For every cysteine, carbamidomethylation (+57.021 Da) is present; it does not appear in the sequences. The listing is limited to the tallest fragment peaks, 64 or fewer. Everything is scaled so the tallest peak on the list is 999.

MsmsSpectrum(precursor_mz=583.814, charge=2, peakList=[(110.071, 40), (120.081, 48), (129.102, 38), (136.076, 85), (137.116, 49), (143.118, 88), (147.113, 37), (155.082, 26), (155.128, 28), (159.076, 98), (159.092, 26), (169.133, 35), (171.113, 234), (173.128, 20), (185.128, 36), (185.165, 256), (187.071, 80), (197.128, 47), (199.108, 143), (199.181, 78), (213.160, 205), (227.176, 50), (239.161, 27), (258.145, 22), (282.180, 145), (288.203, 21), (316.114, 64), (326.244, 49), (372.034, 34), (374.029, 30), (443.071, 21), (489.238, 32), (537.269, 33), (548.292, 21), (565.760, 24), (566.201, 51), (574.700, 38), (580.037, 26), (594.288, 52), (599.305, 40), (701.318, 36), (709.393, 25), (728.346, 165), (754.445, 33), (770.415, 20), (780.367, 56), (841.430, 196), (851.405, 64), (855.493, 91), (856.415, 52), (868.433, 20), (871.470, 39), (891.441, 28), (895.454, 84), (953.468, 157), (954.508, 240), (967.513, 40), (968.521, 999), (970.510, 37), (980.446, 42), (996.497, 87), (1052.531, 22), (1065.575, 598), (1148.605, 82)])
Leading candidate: TPPTMEEILK(+8)
Confidence in the match: confident
Lower-ranked matches: none
Modifications: a heavy SILAC label on K10 | Formula: C45[13C]6H87N9[15N]2O17S | Explained intensity: 38% | Bond coverage: 5 of 9 | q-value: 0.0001 | Source protein: NADH dehydrogenase [ubiquinone] 1 alpha subcomplex assembly factor 2 (NDUFAF2, Q8N183) | Taxon: Homo sapiens
What each peak is: 137.116 is y1-H2O | 155.128 is y1 | 171.113 is a2 | 199.108 is b2 | 701.318 is internal PTMEEI | 770.415 is y6 | 871.470 is y7 | 968.521 is y8 | 1065.575 is y9

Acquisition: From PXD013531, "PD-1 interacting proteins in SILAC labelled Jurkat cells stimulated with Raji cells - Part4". organism=Homo sapiens. Recorded for this sample: strain: Jurkat T cells with heavy-labelled Raji B cells; material: PD-1-OST affinity-purified complexes from cell lysate; extract: Strep-Tactin affinity purification. Peptides were produced with trypsin as the protease. Data were collected on Orbitrap Fusion Lumos. The software merged each recognised isotope cluster into one peak at charge 1.